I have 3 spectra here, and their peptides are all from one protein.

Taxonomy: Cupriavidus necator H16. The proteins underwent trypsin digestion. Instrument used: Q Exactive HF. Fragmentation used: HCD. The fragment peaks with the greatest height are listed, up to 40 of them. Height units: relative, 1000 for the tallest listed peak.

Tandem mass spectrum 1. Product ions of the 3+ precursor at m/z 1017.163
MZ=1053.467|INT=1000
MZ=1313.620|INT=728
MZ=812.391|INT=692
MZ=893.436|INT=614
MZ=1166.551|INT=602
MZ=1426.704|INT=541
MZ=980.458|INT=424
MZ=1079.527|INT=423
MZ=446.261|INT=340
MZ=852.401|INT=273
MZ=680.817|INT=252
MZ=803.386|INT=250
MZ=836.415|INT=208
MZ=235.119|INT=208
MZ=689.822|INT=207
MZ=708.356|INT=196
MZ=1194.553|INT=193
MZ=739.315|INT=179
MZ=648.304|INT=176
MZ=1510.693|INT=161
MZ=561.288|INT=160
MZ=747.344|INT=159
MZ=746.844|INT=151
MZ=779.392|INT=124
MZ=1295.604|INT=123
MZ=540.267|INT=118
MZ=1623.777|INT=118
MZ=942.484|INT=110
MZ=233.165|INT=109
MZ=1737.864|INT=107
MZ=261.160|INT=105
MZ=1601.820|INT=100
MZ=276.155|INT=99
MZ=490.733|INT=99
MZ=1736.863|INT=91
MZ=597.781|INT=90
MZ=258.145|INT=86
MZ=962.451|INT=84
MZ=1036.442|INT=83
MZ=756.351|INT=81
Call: HPNQDFLQVDTTNILFIC(cam)GGAFDGLEK
Conf.: very high, 99%
Ions assigned: 233.165 int. FL-CO, 235.119 b2, 258.145 y2-H2O, 261.160 int. FL, 276.155 y2, 446.261 y4, 490.733 b8++, 540.267 b9++, 561.288 y5, 597.781 b10++, 648.304 b11++, 689.822 b12-H2O++, 708.356 y6, 739.315 b6, 746.844 b13-H2O++, 747.344 b13-NH3++, 779.392 y7, 803.386 b14-H2O++, 812.391 b14++, 836.415 y8, 852.401 b7, 893.436 y9, 962.451 b8-H2O, 980.458 b8, 1036.442 y10-NH3, 1053.467 y10, 1079.527 b9, 1166.551 y11, 1194.553 b10, 1295.604 b11, 1313.620 y12, 1426.704 y13, 1510.693 b13, 1623.777 b14, 1736.863 b15, 1737.864 y16-NH3

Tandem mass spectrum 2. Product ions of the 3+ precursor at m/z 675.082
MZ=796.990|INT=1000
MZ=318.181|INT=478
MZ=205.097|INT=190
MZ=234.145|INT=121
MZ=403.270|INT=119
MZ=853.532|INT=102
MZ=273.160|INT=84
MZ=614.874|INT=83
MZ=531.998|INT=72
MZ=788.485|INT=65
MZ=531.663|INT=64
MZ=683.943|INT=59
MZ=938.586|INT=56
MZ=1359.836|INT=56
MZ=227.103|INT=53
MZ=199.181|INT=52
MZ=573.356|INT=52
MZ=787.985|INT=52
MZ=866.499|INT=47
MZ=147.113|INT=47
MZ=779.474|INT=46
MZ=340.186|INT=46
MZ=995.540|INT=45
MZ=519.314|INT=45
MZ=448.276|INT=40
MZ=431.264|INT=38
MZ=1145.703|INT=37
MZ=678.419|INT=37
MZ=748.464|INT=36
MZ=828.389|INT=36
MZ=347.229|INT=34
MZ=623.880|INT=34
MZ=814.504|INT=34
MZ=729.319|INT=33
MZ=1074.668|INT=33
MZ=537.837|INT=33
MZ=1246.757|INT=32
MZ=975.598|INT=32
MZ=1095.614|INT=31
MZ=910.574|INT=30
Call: FGLIPELIGRLPVVATLSK
Conf.: very high, 99%
Ions assigned: 147.113 y1, 205.097 b2, 227.103 int. PE, 234.145 y2, 318.181 b3, 340.186 int. IPE, 347.229 y3, 403.270 a4, 431.264 b4, 448.276 y4, 519.314 y5, 683.943 y13++, 748.464 y14++, 779.474 b15-H2O++, 787.985 y15-H2O++, 788.485 b15++, 796.990 y15++, 814.504 y8, 853.532 y16++, 938.586 y18++
Likely interfering peptide: WGEIGADVVVESTGIFLTK (3+, m/z 674.36): 678.419 y6, 729.319 b7, 828.389 b8, 866.499 y8, 995.540 y9

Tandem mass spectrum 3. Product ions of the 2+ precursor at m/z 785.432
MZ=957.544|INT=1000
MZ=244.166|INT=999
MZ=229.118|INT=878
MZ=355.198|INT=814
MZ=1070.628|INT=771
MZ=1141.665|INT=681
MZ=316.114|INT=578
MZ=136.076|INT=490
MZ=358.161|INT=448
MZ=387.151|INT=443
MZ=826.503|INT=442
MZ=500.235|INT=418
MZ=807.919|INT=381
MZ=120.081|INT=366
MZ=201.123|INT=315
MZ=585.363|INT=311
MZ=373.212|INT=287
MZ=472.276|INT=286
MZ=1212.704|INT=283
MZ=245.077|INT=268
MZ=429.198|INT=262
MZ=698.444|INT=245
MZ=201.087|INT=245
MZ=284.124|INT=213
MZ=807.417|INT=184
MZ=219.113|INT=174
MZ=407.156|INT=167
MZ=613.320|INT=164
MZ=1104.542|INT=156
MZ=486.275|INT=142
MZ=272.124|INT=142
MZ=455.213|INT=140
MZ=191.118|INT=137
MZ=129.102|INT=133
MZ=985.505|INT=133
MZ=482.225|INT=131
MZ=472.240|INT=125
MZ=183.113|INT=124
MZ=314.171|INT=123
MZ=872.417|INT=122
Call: LDEAALMQILVEPK
Conf.: very high, 99%
Ions assigned: 129.102 y1-H2O, 201.087 int. EA, 201.123 a2, 229.118 b2, 244.166 y2, 245.077 int. DE, 272.124 int. EAA, 316.114 int. DEA, 355.198 y3-H2O, 358.161 b3, 373.212 y3, 387.151 int. DEAA, 429.198 b4, 472.240 a5, 472.276 y4, 482.225 b5-H2O, 486.275 int. LMQI, 500.235 b5, 585.363 y5, 613.320 b6, 698.444 y6, 826.503 y7, 872.417 b8, 957.544 y8, 985.505 b9, 1070.628 y9, 1141.665 y10, 1212.704 y11

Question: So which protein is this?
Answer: ATP-dependent Clp protease ATP-binding subunit ClpX (clpX, Q0KBK3).

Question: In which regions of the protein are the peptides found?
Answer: HPNQDFLQVDTTNILFICGGAFDGLEK (233-259), FGLIPELIGRLPVVATLSK (299-317), LDEAALMQILVEPK (318-331).

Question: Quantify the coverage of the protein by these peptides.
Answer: Of the 425 residues in the protein, the peptides cover 60, or 14%.